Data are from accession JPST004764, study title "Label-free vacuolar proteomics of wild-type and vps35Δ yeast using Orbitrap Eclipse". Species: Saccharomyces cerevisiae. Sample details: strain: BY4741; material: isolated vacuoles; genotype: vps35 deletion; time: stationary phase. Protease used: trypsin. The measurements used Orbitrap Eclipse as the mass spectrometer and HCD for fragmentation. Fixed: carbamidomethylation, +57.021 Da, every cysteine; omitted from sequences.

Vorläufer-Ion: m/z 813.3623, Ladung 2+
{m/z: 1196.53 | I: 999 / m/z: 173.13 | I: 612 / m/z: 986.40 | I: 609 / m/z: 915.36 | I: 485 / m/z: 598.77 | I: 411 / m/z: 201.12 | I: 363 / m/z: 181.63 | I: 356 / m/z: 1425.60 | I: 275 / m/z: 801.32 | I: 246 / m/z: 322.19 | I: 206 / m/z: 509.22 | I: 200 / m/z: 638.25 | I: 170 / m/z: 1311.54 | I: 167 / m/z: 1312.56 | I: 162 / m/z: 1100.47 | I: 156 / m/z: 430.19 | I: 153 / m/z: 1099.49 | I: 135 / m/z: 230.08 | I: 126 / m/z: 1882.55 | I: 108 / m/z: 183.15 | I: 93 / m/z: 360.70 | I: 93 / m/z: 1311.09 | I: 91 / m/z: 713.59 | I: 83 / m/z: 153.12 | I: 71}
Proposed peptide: TVNDPLANYESCSR
Posterior probability: 0.99
Mods: only the fixed ones
Calculated mass: 1624.7151 Da
Error: -3.1 ppm
Share of listed intensity explained: 80%
Backbone bonds with an ion: 9 of 13
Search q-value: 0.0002
Protein: 1,3-beta-glucanosyltransferase GAS1 (GAS1, P22146)
Location: 63-76
Protein's organism: Saccharomyces cerevisiae
Neutral mass: 1624.710 Da
Specificity: one end was not made by the enzyme
Fragment assignments: a2 173.13 | b2 201.12 | ND internal 230.08 | b4 430.19 | y4 509.22 | y10 2+ 598.77 | y5 638.25 | y6 801.32 | y7 915.36 | y8 986.40 | y9 1099.49 | b10-NH3 1100.47 | y10 1196.53 | y11 1311.54 | y12 1425.60